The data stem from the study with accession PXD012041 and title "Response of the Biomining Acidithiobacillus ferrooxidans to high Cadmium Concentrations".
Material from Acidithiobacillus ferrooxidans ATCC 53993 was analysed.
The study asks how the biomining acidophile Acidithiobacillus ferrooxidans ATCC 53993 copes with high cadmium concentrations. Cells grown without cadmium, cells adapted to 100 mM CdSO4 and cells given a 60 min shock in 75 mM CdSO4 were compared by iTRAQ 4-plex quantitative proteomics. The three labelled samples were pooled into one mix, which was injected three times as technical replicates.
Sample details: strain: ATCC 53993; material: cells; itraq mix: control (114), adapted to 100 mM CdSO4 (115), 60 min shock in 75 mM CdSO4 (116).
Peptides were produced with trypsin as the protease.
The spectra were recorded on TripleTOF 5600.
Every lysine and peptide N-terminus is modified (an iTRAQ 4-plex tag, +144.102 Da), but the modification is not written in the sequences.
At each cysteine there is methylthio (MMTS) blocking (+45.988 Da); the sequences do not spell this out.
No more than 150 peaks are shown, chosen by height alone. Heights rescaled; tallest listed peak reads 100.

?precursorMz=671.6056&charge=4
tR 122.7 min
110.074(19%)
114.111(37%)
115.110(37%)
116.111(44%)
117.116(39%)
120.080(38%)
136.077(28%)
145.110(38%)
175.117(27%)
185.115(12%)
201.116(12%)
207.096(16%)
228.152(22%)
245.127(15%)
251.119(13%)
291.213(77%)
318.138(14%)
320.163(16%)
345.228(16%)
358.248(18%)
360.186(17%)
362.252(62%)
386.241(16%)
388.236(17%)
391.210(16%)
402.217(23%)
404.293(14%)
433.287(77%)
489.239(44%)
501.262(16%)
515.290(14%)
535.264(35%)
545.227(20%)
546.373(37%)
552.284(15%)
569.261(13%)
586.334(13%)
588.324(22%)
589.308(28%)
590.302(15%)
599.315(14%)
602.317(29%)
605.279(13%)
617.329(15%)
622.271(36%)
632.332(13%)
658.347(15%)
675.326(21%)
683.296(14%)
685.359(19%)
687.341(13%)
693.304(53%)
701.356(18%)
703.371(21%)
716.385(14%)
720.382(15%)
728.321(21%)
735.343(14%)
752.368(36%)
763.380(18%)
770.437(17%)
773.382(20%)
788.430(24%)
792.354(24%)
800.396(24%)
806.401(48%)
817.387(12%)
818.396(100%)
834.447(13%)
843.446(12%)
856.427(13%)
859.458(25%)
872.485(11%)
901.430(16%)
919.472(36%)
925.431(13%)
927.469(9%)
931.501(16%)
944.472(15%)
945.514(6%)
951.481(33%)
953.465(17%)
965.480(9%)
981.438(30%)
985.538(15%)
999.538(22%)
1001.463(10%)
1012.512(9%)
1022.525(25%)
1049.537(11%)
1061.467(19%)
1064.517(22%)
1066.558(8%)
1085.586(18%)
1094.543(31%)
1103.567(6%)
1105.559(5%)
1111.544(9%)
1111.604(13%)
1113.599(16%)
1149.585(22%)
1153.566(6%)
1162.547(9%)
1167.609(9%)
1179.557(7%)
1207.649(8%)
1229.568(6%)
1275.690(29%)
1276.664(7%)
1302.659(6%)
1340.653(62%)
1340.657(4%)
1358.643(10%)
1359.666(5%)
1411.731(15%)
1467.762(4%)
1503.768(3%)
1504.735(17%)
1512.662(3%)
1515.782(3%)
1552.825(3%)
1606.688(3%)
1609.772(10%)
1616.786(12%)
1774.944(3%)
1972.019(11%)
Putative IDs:
1. M(ox)AEGQDKIYYITADSFLAAK [0.90]
Molecular formula: C113[13C]9H191N26[15N]3O36S | Calculated mass: 2682.3940 Da | Precursor error: -0.3 ppm | Bond coverage: 9 of 19 | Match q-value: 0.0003 | Source protein: Chaperone protein HtpG (htpG, B5EQZ5) | Location: 424-443
Labelled peaks:
- 114.111: reporter
- 115.110: reporter
- 116.111: reporter
- 117.116: reporter
- 120.080: imm F
- 136.077: imm Y
- 291.213: y1
- 345.228: y2-NH3
- 362.252: y2
- 433.287: y3
- 546.373: y4
- 589.308: b8++
- 752.368: b10++
- 800.396: b11-NH3++
- 1064.517: b7
- 1276.664: b9-CH4SO
- 1340.653: b9
- 1552.825: b11-CH4SO
- 1616.786: b11